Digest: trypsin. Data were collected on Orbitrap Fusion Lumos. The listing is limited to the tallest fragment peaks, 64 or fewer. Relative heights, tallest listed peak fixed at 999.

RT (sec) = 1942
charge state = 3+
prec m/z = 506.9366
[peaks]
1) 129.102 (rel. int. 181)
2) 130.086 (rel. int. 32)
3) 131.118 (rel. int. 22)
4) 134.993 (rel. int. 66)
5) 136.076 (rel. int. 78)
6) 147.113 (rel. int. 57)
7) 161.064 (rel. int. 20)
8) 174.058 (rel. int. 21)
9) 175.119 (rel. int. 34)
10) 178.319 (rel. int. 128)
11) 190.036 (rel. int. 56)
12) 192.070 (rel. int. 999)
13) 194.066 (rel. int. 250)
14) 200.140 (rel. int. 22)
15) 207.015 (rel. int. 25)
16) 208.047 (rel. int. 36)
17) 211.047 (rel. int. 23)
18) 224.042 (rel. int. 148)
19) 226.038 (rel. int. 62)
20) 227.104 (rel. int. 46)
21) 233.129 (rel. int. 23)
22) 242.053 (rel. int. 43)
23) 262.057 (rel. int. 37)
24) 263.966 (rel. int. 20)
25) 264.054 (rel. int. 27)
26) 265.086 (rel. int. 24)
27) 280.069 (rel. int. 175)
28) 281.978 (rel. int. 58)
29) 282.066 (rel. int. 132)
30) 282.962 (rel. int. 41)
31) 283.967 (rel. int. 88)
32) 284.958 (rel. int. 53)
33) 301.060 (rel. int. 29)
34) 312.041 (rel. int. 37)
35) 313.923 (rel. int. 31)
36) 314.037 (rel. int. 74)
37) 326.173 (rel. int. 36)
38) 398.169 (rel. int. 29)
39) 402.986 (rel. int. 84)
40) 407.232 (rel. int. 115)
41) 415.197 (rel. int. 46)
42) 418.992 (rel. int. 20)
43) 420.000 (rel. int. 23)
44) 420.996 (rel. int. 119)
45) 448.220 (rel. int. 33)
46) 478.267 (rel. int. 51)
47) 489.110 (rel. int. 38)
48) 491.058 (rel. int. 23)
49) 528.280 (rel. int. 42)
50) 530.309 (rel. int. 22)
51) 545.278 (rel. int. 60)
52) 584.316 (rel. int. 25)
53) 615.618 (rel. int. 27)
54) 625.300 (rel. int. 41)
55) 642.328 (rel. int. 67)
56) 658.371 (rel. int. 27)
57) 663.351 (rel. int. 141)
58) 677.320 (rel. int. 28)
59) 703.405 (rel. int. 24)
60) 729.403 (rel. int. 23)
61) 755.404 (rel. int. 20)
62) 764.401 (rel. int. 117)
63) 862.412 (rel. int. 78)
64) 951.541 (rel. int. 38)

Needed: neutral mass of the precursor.
Applying (m/z − 1.00728) × 3 yields 1517.788 Da.

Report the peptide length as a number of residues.
14 amino acid residues.

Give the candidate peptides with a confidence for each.
KDGNLNLTGQAPYK
Match probability: 99%

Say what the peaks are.
147.113: y1+
407.232: y3+
478.267: y4+
663.351: y6+
764.401: y7+
415.197: b4+
528.280: b5+
642.328: b6+
755.404: b7+
129.102: y1-H2O+
130.086: y1-NH3+
227.104: b2-NH3+
398.169: b4-NH3+
625.300: b6-NH3+
136.076: imm(Y)

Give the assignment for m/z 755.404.
m/z 755.404 represents b7+, namely the first 7 residues (KDGNLNL), charge 1+.